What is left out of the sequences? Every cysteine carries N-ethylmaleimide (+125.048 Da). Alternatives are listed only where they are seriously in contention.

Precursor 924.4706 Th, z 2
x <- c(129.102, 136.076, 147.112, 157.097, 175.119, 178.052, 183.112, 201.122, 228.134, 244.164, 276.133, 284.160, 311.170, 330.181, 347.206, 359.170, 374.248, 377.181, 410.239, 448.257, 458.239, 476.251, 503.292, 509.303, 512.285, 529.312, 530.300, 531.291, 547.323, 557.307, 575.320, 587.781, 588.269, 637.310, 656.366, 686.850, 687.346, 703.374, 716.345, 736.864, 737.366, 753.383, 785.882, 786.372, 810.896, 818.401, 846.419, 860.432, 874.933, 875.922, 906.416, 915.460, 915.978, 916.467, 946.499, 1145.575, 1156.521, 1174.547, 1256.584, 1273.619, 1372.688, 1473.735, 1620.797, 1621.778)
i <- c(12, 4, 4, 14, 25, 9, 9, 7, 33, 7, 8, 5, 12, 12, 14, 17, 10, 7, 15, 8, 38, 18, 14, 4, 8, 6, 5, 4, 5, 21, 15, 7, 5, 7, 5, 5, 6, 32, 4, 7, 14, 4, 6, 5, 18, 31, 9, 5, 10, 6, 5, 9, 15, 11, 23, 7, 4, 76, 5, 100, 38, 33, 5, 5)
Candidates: {"VGAFTVVCKDAEEAKR": "99%"}
Formula: C80H130N22O26S
Monoisotopic mass: 1846.9247 Da
Precursor error: +1.0 ppm
Intensity explained: 77%
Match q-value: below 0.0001
Source protein: Aspartate aminotransferase, mitochondrial (Got2, P00507)
Position in protein: 288-303
Residues the ladder does not order: A11-E12, A14-K15
What each peak is: 129.102 = a2, 157.097 = b2, 175.119 = y1, 183.112 = internal-TV-H2O, 201.122 = internal-TV, 228.134 = b3, 276.133 = internal-GAF, 374.248 = y3, 377.181 = internal-GAFT, 448.257 = a5, 458.239 = b5-H2O, 476.251 = b5, 503.292 = y4, 547.323 = a6, 557.307 = b6-H2O, 575.320 = b6, 587.781 = y9++, 637.310 = y10++, 656.366 = b7-H2O, 686.850 = y11++, 687.346 = y11++ iso1, 703.374 = y6, 737.366 = y12++, 810.896 = y13++, 818.401 = y7, 846.419 = y14++, 874.933 = y15++, 915.460 = prec-H2O++, 946.499 = y8, 1145.575 = b10, 1156.521 = y9-H2O, 1174.547 = y9, 1256.584 = y10-NH3, 1273.619 = y10, 1372.688 = y11, 1473.735 = y12, 1620.797 = y13

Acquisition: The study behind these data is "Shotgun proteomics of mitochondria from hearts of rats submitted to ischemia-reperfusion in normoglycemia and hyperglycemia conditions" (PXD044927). The sample material stems from Rattus norvegicus. Study of how hyperglycemia affects heart sensitivity to ischemia-reperfusion. Isolated rat hearts were perfused ex vivo with normoglycemic or hyperglycemic Krebs-Henseleit buffer and submitted to ischemia-reperfusion, and cardiac mitochondria were analysed by label-free shotgun proteomics. The sample: material: cardiac mitochondria; treatment: ex vivo ischemia-reperfusion; medium: hyperglycemic Krebs-Henseleit buffer. Proteins were subjected to digestion with trypsin. Measurements were performed with Q Exactive HF as the instrument.